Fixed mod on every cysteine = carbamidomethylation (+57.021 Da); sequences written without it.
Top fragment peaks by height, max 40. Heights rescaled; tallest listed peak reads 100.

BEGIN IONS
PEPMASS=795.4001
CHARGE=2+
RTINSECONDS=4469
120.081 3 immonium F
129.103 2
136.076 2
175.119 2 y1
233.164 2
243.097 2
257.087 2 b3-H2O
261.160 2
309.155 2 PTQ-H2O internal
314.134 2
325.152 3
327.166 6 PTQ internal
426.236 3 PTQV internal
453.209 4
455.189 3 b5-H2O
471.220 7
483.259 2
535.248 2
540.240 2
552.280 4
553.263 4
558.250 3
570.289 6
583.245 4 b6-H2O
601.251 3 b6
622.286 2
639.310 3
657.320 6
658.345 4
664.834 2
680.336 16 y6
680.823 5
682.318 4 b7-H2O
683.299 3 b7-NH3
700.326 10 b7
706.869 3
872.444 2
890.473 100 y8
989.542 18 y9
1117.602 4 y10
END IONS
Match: [+43.0058]-SSGPTQVPLPSSSFR - fairly high
Theoretical neutral mass: 1588.7845 Da
Error: +0.7 ppm
Explained intensity: 70%
Bond coverage: 5 of 14
From protein: PR domain zinc finger protein 2 (PRDM2, Q13029)
Location: 1538-1552
Protein's organism: Homo sapiens
Neutral mass: 1588.786 Da

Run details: Sample species: Homo sapiens. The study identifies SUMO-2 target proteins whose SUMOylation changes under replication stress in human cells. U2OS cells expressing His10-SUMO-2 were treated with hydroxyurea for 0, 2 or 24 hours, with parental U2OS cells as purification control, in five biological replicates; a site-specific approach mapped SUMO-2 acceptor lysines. Sample details: strain: U2OS; treatment: hydroxyurea; time: 24 h; extract: His10-SUMO-2 conjugate purification (denaturing). The digest was prepared with trypsin. Fragmentation was done with HCD.